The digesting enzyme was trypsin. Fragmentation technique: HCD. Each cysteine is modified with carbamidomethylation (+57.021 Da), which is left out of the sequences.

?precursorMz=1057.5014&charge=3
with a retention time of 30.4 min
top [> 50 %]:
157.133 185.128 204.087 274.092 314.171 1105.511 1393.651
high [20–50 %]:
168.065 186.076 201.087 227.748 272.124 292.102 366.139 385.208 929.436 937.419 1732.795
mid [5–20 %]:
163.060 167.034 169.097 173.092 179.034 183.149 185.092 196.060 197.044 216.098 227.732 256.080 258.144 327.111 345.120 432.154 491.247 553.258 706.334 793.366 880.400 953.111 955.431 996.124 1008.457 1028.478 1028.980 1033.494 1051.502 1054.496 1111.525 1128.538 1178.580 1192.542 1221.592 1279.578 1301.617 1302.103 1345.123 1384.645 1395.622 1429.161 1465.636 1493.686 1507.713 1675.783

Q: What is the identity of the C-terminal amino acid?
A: That is lysine (K).

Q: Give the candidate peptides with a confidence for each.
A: LAEAPSCSVSISHVGPIADSSPAGSSSQSQEK (confident, 99%)

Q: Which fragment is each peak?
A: 185.128 b2 | 1393.651 y28++ | 1105.511 y11 | 314.171 b3 | 157.133 a2 | 385.208 b4 | 937.419 y9 | 201.087 internal AE | 272.124 internal AEA | 1732.795 y18 | 1279.578 y13 | 553.258 y11++ | 491.247 y4 | 1128.538 y23++ | 1033.494 b21++ | 953.111 y29+++ | 1051.502 precursor-H2O+++ | 996.124 y30+++ | 1192.542 y12 | 1429.161 y29++ | 1465.636 y15 | 327.111 internal PSC-H2O | 1008.457 y10 | 1221.592 y25++ | 1028.980 y21++ isotope | 216.098 internal SQ | 793.366 y7 | 173.092 internal AE-CO | 706.334 y6 | 1384.645 y28-H2O++ | 185.092 internal PS | 1493.686 y30++ | 1345.123 y27++ | 432.154 internal PSCS | 1301.617 y26++ | 169.097 internal AP | 345.120 internal PSC | 1028.478 y21++ | 258.144 y2-H2O | 1675.783 y17 | 880.400 y8